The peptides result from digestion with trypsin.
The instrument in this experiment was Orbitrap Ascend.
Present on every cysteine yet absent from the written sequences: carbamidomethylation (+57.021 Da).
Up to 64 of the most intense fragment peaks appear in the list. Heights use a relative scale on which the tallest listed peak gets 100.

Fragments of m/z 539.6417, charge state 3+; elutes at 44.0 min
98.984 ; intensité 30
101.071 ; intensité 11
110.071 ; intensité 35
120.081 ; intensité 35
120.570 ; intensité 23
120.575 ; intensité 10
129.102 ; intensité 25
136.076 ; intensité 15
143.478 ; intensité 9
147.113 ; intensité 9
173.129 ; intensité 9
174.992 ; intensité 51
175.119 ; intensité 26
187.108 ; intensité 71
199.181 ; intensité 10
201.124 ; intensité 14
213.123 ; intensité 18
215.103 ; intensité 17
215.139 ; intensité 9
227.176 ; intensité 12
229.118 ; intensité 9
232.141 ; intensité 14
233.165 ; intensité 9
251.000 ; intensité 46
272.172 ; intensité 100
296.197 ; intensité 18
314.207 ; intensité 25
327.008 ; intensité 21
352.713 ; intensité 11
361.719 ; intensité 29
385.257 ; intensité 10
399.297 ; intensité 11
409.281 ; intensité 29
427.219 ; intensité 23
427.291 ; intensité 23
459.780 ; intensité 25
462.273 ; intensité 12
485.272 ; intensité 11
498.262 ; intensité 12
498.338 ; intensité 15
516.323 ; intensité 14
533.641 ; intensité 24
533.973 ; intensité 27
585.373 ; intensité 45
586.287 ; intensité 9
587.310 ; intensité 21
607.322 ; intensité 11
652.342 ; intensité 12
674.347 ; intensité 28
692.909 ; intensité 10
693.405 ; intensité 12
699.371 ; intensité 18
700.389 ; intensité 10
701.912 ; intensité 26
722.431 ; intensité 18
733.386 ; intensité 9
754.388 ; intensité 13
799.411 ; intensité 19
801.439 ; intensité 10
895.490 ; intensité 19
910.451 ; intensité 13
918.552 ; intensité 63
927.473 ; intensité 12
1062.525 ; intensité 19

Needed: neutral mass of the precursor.
1615.903 Da, obtained as 3 × (m/z − 1.00728).

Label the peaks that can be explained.
y1 175.119, y2 272.172, y3 385.257, y4 498.338, y5 585.373, y6 722.431, y6^2+ 361.719, y8 918.552, y8^2+ 459.780, y9^2+ 516.323, y12^2+ 701.912, b2 215.103, b5 586.287, b6 699.371, b8 895.490, y6-18^2+ 352.713, y12-18^2+ 692.909, y12-17^2+ 693.405, a2 187.108, precursor-18^3+ 533.641, int. SI-28 173.129, int. II-28 199.181, int. SI 201.124, int. II 227.176, int. VE 229.118, int. SII-18 296.197, int. SII 314.207, int. ENKI 485.272, imm. H 110.071, precursor-18^3+ isotope 533.973

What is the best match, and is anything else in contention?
{"DVENKIPVHSIIPR": 0.99}

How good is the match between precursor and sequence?
Using the theoretical m/z of 539.6421, one obtains an error of -0.8 ppm.

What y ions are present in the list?
y1, y2, y3, y4, y5, y6, y8, y9 and y12.

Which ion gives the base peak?
The ion y2 accounts for m/z 272.172: the last 2 residues (PR), charge 1+.

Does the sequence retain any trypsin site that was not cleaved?
Missed sites: 1, after K5.